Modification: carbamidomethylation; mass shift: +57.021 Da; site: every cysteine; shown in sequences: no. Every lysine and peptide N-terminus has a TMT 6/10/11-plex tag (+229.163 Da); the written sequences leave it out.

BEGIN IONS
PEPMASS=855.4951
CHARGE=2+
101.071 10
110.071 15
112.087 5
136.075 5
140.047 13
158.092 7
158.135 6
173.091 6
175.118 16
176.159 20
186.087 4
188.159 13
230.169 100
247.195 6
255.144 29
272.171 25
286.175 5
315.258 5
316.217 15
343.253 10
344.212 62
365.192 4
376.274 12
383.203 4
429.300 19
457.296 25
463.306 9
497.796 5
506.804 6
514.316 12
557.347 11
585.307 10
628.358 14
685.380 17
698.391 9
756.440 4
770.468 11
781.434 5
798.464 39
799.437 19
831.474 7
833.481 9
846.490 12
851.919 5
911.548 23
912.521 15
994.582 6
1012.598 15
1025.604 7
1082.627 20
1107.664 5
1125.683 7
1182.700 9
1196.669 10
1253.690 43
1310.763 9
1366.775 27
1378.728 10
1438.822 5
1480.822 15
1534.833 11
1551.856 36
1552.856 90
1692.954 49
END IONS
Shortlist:
* NLGNGLITLGQQPR | secure, 99%
Elemental formula: C71[13C]4H129N22[15N]O22 | Theoretical neutral mass: 1708.9787 Da | Precursor error: -1.8 ppm | Cleavages seen: 13 of 13 | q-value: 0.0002 | Organism: Nematostella vectensis | Neutral mass: 1708.976 Da | Order not shown by the fragments: none
Ion assignments:
imm. Q	101.071
imm. R-NH3	112.087
y1-NH3	158.092
y1	175.118
internal GQ	186.087
intact tag	230.169
y2-NH3	255.144
y2	272.171
a1	316.217
b1	344.212
y3-NH3	383.203
a2	429.300
b2	457.296
b3	514.316
y5	585.307
b4	628.358
b5	685.380
y6	698.391
a6	770.468
b6-NH3	781.434
b6	798.464
y7	799.437
prec-H2O 2+	846.490
b7	911.548
y8	912.521
b8-H2O	994.582
b8	1012.598
y9	1025.604
y10	1082.627
b9-H2O	1107.664
b9	1125.683
b10	1182.700
y11	1196.669
y12	1253.690
b11	1310.763
y13	1366.775
b12	1438.822

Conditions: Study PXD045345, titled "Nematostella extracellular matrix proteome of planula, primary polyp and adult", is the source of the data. The sample originates from Nematostella vectensis. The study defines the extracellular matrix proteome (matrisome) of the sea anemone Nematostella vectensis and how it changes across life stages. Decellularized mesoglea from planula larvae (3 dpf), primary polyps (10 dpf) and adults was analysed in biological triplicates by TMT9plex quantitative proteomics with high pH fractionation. Sample conditions: material: decellularized mesoglea (extracellular matrix). The digesting enzyme was trypsin. The instrument used was Q Exactive.